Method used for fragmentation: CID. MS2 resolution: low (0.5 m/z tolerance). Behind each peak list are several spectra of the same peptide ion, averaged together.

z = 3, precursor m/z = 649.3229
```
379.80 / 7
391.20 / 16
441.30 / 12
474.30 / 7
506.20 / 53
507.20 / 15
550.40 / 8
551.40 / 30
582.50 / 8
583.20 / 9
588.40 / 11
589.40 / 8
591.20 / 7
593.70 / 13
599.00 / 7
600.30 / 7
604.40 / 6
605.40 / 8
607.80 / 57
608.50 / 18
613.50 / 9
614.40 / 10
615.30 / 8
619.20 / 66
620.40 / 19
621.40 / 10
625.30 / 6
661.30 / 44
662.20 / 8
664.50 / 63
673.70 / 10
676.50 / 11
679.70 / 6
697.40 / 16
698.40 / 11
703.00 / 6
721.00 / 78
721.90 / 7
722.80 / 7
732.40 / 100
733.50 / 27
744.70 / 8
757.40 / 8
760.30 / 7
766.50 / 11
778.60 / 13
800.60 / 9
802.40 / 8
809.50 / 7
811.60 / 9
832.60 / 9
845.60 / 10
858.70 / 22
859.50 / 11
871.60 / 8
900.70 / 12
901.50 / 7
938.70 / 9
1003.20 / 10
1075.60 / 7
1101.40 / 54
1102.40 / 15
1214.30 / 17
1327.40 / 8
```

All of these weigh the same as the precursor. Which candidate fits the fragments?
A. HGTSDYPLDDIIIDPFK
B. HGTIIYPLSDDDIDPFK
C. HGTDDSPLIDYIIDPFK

The peptide is HGTSDYPLDDIIIDPFK (A). The counts of b and y ions that match are 18 for A, 9 for B and 12 for C.

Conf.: secure
Peak annotations: b7^2 = 379.80, y3 = 391.20, y4 = 506.20, y4 M+1 = 507.20, b10^2 = 551.40, b11^2 = 607.80, y5 = 619.20, b6 = 661.30, b6 M+1 = 662.20, b12^2 = 664.50, b13^2 = 721.00, y6 = 732.40, y6 M+1 = 733.50, b14^2 = 778.60, y7 = 845.60, b16^2 = 900.70, y9 = 1075.60, b10 = 1101.40, b10 M+1 = 1102.40